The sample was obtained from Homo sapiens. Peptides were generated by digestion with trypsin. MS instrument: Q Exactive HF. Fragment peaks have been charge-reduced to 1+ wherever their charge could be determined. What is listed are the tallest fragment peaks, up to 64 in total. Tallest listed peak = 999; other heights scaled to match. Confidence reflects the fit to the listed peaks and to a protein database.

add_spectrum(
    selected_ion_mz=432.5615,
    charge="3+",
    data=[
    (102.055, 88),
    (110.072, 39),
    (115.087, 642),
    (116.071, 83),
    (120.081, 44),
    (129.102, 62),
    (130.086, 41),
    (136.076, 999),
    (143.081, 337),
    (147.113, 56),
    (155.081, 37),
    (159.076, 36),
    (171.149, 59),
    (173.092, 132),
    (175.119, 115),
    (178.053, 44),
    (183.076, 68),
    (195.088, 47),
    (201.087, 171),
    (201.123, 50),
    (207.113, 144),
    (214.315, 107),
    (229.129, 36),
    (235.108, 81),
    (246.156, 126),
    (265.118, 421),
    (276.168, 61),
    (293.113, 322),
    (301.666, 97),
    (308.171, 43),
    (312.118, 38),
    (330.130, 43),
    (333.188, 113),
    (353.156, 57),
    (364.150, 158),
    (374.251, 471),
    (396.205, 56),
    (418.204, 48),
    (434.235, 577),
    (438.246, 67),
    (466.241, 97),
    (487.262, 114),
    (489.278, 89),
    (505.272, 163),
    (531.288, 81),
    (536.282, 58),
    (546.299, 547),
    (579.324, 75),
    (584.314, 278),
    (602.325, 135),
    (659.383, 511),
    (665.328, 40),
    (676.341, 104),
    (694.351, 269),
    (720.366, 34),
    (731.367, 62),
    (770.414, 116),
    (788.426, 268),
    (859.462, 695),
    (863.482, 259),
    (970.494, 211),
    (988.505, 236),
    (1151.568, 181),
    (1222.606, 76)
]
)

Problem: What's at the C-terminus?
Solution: R, that is, arginine.

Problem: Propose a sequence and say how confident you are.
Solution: GTGHIIDPATSAR, 99%

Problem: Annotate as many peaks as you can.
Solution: y1 (175.119) | y2 (246.156) | y3 (333.188) | y4 (434.235) | y5 (505.272) | y6 (602.325) | y6^2 (301.666) | b2 (159.076) | b4 (353.156) | b5 (466.241) | b6 (579.324) | b7 (694.351) | b8^2 (396.205) | y2-17 (229.129) | y5-18 (487.262) | y6-18 (584.314) | b7-18 (676.341) | a5 (438.246) | int. GHI (308.171) | imm(H) (110.072)

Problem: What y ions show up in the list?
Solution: y1, y2, y3, y4, y5 and y6.